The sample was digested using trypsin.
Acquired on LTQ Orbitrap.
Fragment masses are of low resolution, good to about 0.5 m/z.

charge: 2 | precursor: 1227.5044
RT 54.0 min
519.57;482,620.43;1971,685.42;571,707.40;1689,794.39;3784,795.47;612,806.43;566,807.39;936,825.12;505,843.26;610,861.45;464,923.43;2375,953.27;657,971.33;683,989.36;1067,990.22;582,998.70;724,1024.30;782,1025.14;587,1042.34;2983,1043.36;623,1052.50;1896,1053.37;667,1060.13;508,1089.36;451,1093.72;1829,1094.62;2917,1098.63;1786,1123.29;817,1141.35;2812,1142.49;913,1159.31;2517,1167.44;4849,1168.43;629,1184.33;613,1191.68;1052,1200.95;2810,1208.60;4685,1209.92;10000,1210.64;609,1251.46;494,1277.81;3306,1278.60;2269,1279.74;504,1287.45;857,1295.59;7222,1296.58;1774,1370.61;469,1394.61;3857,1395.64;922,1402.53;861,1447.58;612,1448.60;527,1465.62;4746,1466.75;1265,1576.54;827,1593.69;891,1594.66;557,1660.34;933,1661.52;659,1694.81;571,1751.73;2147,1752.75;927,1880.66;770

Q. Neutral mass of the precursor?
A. 2452.994 Da, from (m/z − 1.00728) × 2.

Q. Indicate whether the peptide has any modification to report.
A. No, none.

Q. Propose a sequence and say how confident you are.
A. EEAEDEGTQAVQDEESSTQESR (very strong)

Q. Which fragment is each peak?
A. y5 = 620.43, y6 = 707.40, y7 = 794.39, y8 = 923.43, y9 = 1052.50, y10 = 1167.44, y11 = 1295.59, y12 = 1394.61, y13 = 1465.62, y14 = 1593.69, y15 = 1694.81, y16 = 1751.73, y18^2 = 998.70, y20^2 = 1098.63, b8 = 861.45, b9 = 989.36, b12 = 1287.45, b13 = 1402.53, y13-H2O = 1447.58, b8-H2O = 843.26, b9-H2O = 971.33, b10-H2O = 1042.34, y7+i = 795.47, b9+i = 990.22, y9+i = 1053.37, y10+i = 1168.43, y11+i = 1296.58, y12+i = 1395.64, y13+i = 1466.75, y14+i = 1594.66, y16+i = 1752.75

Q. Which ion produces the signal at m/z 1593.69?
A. m/z 1593.69 is identified as y14, representing the last 14 residues (QAVQDEESSTQESR), charge 1+.

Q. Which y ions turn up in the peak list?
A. y5, y6, y7, y8, y9, y10, y11, y12, y13, y14, y15, y16, y18 and y20.

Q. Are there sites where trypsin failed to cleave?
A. There are none.